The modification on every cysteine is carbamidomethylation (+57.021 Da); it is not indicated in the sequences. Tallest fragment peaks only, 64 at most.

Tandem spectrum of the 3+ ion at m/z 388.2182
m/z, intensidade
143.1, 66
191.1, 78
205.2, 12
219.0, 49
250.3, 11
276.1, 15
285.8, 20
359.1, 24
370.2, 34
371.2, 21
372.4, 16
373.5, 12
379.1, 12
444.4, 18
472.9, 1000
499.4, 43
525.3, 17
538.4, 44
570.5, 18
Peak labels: b(2) = 219.0, y(5)^2 = 285.8, y(9)^2 = 472.9, y(4) = 499.4, y(10)^2 = 538.4, y(5) = 570.5
Proposed peptide: SMGIGFAPVRK
Confidence: 99%
Theoretical neutral mass: 1161.6328 Da
Intensity explained: 78%
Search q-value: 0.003
Source protein: Adenine phosphoribosyltransferase (apt, A6QHH7)
Residues: 69-79
Precursor neutral mass: 1161.633 Da
Termini: one end was not made by the enzyme
Stretches of unproven order: G3-F6, P8-K11

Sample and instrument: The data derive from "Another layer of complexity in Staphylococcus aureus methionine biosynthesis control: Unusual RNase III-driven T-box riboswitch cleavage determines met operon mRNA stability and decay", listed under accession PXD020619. The material is from Staphylococcus aureus subsp. aureus str. Newman. Recorded for this sample: strain: Newman; material: cells; medium: chemically defined medium without methionine; treatment: methionine addition after methionine deprivation; dose: 10 mM methionine. Digestion enzyme: trypsin. Fragment masses are of low resolution, good to about 0.5 m/z.